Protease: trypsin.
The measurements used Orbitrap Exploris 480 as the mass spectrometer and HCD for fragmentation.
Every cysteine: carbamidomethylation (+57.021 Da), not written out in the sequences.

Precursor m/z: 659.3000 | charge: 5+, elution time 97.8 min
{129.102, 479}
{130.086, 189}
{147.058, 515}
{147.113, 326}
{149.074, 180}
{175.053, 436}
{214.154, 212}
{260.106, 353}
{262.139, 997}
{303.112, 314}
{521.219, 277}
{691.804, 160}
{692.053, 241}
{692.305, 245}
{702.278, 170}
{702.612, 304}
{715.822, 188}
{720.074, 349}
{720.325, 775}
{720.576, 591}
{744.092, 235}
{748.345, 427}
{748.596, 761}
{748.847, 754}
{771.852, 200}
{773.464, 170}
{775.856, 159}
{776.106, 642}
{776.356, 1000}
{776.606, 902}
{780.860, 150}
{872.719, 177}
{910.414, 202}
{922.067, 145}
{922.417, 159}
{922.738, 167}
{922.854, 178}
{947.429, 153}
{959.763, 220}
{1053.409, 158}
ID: no peptide assigned
Neutral mass: 3291.464 Da